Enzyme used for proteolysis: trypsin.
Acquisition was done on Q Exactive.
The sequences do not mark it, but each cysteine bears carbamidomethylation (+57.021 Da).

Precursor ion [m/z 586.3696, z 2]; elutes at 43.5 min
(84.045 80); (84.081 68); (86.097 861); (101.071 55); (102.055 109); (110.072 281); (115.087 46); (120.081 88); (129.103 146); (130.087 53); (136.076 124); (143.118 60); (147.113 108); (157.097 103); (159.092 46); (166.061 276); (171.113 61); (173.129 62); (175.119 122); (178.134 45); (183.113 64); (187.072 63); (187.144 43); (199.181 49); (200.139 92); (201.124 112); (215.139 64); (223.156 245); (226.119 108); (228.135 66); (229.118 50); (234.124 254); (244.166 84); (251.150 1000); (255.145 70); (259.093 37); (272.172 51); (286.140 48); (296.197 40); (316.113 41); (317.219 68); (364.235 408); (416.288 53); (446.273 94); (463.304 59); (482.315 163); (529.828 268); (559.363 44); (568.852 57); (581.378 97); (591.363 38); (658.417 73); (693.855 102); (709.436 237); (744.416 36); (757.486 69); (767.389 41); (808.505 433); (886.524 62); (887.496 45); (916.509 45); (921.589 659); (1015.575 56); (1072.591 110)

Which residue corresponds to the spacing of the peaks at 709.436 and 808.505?
A difference of 99.069 is observed; it matches valine (V), residue mass 99.068.

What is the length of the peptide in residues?
It contains 10 residues.

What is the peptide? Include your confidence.
1) LHLVQVPLPR	99%

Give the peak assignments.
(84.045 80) [Imm-Q-NH3]; (84.081 68) [unassigned]; (86.097 861) [Imm-L/I]; (101.071 55) [Imm-Q]; (102.055 109) [unassigned]; (110.072 281) [Imm-H]; (115.087 46) [unassigned]; (120.081 88) [unassigned]; (129.103 146) [unassigned]; (130.087 53) [unassigned]; (136.076 124) [unassigned]; (143.118 60) [unassigned]; (147.113 108) [unassigned]; (157.097 103) [unassigned]; (159.092 46) [unassigned]; (166.061 276) [unassigned]; (171.113 61) [unassigned]; (173.129 62) [unassigned]; (175.119 122) [y1]; (178.134 45) [unassigned]; (183.113 64) [unassigned]; (187.072 63) [unassigned]; (187.144 43) [unassigned]; (199.181 49) [unassigned]; (200.139 92) [int VQ-CO]; (201.124 112) [unassigned]; (215.139 64) [unassigned]; (223.156 245) [a2]; (226.119 108) [unassigned]; (228.135 66) [int VQ]; (229.118 50) [unassigned]; (234.124 254) [unassigned]; (244.166 84) [unassigned]; (251.150 1000) [b2]; (255.145 70) [y2-NH3]; (259.093 37) [unassigned]; (272.172 51) [y2]; (286.140 48) [unassigned]; (296.197 40) [unassigned]; (316.113 41) [unassigned]; (317.219 68) [unassigned]; (364.235 408) [b3]; (416.288 53) [unassigned]; (446.273 94) [unassigned]; (463.304 59) [b4]; (482.315 163) [y4]; (529.828 268) [y9^2]; (559.363 44) [unassigned]; (568.852 57) [unassigned]; (581.378 97) [y5]; (591.363 38) [b5]; (658.417 73) [unassigned]; (693.855 102) [unassigned]; (709.436 237) [y6]; (744.416 36) [unassigned]; (757.486 69) [unassigned]; (767.389 41) [unassigned]; (808.505 433) [y7]; (886.524 62) [unassigned]; (887.496 45) [unassigned]; (916.509 45) [unassigned]; (921.589 659) [y8]; (1015.575 56) [unassigned]; (1072.591 110) [unassigned]

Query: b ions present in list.
b2, b3, b4 and b5.

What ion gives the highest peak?
The identity of the m/z 251.150 peak is b2: the first 2 residues (LH), charge 1+.